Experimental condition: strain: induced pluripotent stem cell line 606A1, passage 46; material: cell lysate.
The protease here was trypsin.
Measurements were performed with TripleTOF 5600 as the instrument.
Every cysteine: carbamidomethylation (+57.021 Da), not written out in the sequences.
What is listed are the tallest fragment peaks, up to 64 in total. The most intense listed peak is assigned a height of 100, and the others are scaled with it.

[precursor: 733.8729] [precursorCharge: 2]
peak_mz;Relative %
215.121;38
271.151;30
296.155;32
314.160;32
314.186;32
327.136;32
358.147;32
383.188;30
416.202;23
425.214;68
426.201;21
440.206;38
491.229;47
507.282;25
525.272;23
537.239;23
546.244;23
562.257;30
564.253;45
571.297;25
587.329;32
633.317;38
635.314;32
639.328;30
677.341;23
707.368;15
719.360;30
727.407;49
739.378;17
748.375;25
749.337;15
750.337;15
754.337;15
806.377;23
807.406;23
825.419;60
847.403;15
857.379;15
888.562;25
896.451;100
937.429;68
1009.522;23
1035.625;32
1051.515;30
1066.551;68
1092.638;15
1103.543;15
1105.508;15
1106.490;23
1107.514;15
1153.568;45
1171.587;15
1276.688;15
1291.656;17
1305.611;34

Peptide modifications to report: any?
Yes. Modification(s): acetylation on the N-terminus.

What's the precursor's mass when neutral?
1465.731 Da, found by subtracting 1.00728 from the m/z and multiplying the difference by 2.

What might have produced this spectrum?
* (ac)-ASLSGLASALESYR (firm)

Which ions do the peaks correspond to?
{"y8": 896.45, "y3": 425.21, "y10": 1066.55, "y7": 825.42, "y11": 1153.57, "b5-H2O": 440.21, "b3-H2O": 296.16, "b4-H2O": 383.19, "y9": 1009.52, "y10-NH3²⁺": 525.27, "y4-NH3": 537.24, "y13²⁺": 677.34, "y7-H2O": 807.41}

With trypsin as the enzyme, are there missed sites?
Zero missed sites.

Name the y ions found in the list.
y3, y7, y8, y9, y10, y11 and y13.

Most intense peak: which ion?
At m/z 896.451: y8, corresponding to the last 8 residues (ASALESYR), charge 1+.